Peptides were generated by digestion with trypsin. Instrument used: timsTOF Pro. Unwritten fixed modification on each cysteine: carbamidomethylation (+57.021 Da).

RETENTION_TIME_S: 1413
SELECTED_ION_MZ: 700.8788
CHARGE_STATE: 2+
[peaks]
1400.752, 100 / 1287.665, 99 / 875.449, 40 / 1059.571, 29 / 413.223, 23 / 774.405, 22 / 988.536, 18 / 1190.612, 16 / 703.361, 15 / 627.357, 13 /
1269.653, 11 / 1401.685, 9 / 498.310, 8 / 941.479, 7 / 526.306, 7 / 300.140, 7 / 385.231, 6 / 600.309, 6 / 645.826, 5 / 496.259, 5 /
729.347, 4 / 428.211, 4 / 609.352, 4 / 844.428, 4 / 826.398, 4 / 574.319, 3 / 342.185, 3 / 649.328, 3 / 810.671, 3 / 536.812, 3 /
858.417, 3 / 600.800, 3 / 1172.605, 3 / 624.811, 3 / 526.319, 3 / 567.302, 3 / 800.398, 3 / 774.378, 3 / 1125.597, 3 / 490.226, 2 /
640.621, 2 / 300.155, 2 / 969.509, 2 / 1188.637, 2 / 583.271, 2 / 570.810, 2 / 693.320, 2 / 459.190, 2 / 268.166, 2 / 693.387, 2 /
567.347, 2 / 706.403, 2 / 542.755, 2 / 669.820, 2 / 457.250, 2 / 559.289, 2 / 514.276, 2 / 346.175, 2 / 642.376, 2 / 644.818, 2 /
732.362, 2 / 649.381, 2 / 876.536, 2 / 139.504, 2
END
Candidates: {"LPMALTAENLAEK": "99%"}
Modified residues: none
Chemical formula: C61H105N15O20S
Theoretical neutral mass: 1399.7381 Da
Matched intensity: 77%
Bond coverage: 10 of 12
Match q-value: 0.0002
Order not fixed by the main ion series: L10-A11, E12-K13
Marked peaks: 574.319 -> y5+; 703.361 -> y6+; 774.405 -> y7+; 875.449 -> y8+; 988.536 -> y9+; 1059.571 -> y10+; 1190.612 -> y11+; 1287.665 -> y12+; 342.185 -> b3+; 413.223 -> b4+; 526.306 -> b5+; 627.357 -> b6+; 941.479 -> b9+; 1125.597 -> b11+; 858.417 -> y8-NH3+; 1172.605 -> y11-H2O+; 1269.653 -> y12-H2O+; 498.310 -> a5+; 1400.752 -> precursor+; 300.140 -> int(PMA)